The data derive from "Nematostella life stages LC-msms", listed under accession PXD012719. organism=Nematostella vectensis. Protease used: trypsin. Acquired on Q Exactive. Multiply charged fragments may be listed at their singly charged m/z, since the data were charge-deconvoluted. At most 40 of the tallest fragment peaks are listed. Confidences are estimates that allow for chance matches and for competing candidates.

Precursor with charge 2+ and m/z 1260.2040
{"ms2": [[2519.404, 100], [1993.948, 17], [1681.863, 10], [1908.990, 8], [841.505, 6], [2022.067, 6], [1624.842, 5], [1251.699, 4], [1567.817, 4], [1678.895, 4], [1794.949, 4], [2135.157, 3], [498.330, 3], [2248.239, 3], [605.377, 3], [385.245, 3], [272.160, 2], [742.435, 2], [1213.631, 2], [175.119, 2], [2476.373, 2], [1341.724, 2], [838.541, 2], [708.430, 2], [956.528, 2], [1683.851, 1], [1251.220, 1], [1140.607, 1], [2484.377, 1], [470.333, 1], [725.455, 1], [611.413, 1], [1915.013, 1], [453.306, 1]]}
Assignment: TGILLLNLGGPEKQEDVHGFLLR
Est. probability: 0.99
Mods: none | Chemical formula: C114H187N31O33 | Share of listed intensity explained: 86% | Precursor neutral mass: 2518.393 Da
Peak labels: 175.119 y1; 272.160 b3; 385.245 b4; 470.333 a5; 498.330 b5; 605.377 y5; 611.413 b6; 708.430 b7-NH3; 725.455 b7; 742.435 y6; 838.541 b8; 841.505 y7; 956.528 y8; 1213.631 y10; 1341.724 y11; 1567.817 y13; 1624.842 y14; 1678.895 b16; 1681.863 y15; 1794.949 y16; 1908.990 y17; 1915.013 b18; 2022.067 y18; 2135.157 y19; 2248.239 y20; 2519.404 precursor